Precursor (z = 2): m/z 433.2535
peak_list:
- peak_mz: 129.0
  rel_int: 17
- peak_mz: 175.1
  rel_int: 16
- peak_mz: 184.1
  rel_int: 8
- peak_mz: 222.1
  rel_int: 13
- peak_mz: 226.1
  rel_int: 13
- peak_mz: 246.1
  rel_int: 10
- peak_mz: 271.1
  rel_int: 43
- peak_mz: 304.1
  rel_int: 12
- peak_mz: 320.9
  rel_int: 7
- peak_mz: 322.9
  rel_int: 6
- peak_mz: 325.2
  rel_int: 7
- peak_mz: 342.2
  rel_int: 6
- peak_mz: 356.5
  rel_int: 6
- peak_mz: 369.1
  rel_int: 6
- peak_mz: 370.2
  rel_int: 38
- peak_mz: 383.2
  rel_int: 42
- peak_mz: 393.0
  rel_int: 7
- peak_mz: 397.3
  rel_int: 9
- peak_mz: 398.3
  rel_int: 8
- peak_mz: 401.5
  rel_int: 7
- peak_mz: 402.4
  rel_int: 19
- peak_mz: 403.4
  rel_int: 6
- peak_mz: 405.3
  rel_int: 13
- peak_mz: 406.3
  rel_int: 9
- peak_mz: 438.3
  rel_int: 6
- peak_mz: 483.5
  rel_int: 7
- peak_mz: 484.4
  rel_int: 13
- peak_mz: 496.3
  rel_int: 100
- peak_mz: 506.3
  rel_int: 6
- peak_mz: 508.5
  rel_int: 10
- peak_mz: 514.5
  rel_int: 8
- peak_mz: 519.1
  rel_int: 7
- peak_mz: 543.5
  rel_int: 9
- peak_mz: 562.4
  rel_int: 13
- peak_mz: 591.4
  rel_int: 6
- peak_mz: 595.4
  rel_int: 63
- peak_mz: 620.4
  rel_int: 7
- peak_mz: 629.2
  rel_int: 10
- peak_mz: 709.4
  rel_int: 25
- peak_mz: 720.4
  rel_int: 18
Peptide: [+57.0215]-VNVIHAR (very likely, 85%)
Elemental formula: C37H64N14O10; Monoisotopic mass: 864.4930 Da; Precursor mass error: -0.6 ppm; Matched intensity: 58%; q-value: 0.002; Neutral mass: 864.492 Da; Order not fixed by the main ion series: none
Matched peaks: y1 = 175.1 | y2 = 246.1 | y3 = 383.2 | y4 = 496.3 | y5 = 595.4 | y6 = 709.4 | b2 = 271.1 | b3 = 370.2 | b5 = 620.4 | a1 = 129.0 | a3 = 342.2

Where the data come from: Organisms in this study: Mus musculus and Rattus norvegicus. Brain or neuron membrane fractions solubilized in CL-91, affinity-purified, run briefly on SDS-PAGE, lanes cut in two sections, in-gel trypsin digest; nanoLC C18, acetic acid/acetonitrile gradient, Orbitrap Elite (CID top10) or Q Exactive HF-X (HCD top25), positive mode. Recorded for this sample: material: brain membrane fraction; treatment: affinity purification with anti-NRX1A; method: Orbitrap Elite, CID top10. The protein sample was treated with trypsin for digestion. Expect fragment mass errors of up to 0.5 m/z.